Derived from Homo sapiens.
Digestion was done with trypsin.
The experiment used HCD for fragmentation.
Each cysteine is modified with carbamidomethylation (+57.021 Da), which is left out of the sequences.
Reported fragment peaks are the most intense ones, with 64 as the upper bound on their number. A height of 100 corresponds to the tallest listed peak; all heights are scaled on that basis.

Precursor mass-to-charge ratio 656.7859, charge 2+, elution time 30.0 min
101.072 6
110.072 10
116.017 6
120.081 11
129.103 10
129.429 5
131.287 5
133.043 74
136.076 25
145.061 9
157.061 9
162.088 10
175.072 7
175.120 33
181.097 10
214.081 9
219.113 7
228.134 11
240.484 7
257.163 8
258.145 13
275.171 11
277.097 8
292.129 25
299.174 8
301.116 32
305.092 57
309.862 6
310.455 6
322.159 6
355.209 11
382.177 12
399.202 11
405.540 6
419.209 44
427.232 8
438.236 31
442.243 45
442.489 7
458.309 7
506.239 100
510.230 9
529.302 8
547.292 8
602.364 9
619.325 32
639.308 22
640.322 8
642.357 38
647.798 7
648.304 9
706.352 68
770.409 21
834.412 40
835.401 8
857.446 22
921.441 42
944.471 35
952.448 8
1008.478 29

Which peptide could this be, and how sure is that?
SGCSSQSISPM[Oxidation]R
Certainty: 0.99

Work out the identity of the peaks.
m/z 101.072: imm(Q)
m/z 133.043: imm(C(cam))
m/z 145.061: b2+
m/z 157.061: SS-H2O internal
m/z 175.072: SS internal
m/z 175.120: y1+
m/z 277.097: a3+
m/z 305.092: b3+
m/z 322.159: y2+
m/z 355.209: y3-CH4SO+
m/z 419.209: y3+
m/z 442.243: y4-CH4SO+
m/z 506.239: y4+
m/z 619.325: y5+
m/z 642.357: y6-CH4SO+
m/z 706.352: y6+
m/z 834.412: y7+
m/z 857.446: y8-CH4SO+
m/z 921.441: y8+
m/z 1008.478: y9+

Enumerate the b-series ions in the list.
b2 and b3.

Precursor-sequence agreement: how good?
m/z (calc) = 656.7846; error = +1.9 ppm.